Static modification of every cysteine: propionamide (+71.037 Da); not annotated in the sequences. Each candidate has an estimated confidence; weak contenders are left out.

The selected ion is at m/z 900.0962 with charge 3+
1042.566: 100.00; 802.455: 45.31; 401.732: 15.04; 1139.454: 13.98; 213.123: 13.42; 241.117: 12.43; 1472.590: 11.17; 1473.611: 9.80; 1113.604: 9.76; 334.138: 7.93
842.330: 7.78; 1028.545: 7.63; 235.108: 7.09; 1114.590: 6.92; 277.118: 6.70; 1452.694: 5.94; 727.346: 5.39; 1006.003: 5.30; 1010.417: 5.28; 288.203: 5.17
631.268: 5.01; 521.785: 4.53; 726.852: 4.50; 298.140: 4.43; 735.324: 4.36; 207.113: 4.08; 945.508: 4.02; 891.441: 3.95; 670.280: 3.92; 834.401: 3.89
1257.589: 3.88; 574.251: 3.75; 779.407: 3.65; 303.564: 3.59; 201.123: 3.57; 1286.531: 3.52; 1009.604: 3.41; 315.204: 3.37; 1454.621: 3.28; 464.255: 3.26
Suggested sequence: AGGSSFYGDPAEFEGLAPE[+14.0157]PGVQVFR
How sure: 40%
Ion assignments: 802.455 is y7, 401.732 is y7++, 945.508 is y8 +E[+14.0157], 1042.566 is y9 +P, 521.785 is y9++, 1113.604 is y10 +A, 670.280 is b7, 842.330 is b9 +GD, 1010.417 is b11 +PA, 1139.454 is b12 +E, 1286.531 is b13 +F, 1472.590 is b15 +EG, 464.255 is y8-H2O++, 1006.003 is y19-H2O++, 207.113 is internal SF-CO, 213.123 is internal PE[+14.0157]-CO, 235.108 is internal SF, 241.117 is internal PE[+14.0157], 277.118 is internal EF, 298.140 is internal PAE, 334.138 is internal FEG, 574.251 is internal PAEFE, 631.268 is internal PAEFEG

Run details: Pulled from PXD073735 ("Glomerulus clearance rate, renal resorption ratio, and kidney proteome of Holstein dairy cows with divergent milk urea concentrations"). Sample origin: Bos taurus. Recorded for this sample: strain: German Holstein; material: kidney cortex and medulla; medium: total mixed ration, 15% crude protein. enzyme=trypsin. These spectra were measured on Q Exactive HF.